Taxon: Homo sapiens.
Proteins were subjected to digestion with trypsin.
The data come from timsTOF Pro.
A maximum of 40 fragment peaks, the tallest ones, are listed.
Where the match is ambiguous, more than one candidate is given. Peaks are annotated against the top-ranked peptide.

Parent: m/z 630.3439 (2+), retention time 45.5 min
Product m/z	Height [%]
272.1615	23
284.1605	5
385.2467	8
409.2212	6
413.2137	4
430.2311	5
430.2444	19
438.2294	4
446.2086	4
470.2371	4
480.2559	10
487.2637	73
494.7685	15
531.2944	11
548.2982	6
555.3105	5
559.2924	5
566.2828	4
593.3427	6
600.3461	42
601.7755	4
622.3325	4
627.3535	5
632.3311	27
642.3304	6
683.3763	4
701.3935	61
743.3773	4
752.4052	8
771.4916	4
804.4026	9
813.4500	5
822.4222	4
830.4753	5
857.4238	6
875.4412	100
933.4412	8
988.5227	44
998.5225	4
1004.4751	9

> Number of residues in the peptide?
12 residues.

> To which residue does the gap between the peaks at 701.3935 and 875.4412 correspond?
The difference is 174.0477, which corresponds to cysteine (C) with propionamide, residue mass 174.0463.

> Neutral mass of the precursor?
M = (m/z − 1.00728) × 2 = 1258.673 Da.

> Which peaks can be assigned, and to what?
| m/z | ion |
|---|---|
| 430.2444 | y4 |
| 487.2637 | y5 |
| 600.3461 | y6 |
| 701.3935 | y7 |
| 875.4412 | y8 |
| 438.2294 | y8++ |
| 988.5227 | y9 |
| 494.7685 | y9++ |
| 272.1615 | b3 |
| 385.2467 | b4 |
| 559.2924 | b5 |
| 998.5225 | b10 |
| 413.2137 | y4-NH3 |
| 470.2371 | y5-NH3 |
| 683.3763 | y7-H2O |
| 857.4238 | y8-H2O |
| 642.3304 | b6-H2O |
| 531.2944 | a5 |
| 446.2086 | int(C[Propionamide]TIG) |

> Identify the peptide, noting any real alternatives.
TGIIC[Propionamide]TIGPASR (prob. 0.99)

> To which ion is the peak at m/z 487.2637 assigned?
Ion: y5. m/z: 487.2637. Corresponds to the last 5 residues (GPASR), charge 1+.

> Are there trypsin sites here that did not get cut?
Zero.

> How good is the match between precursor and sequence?
Against the calculated m/z of 630.3425, the error is +2.3 ppm.

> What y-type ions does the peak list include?
y4, y5, y6, y7, y8 and y9.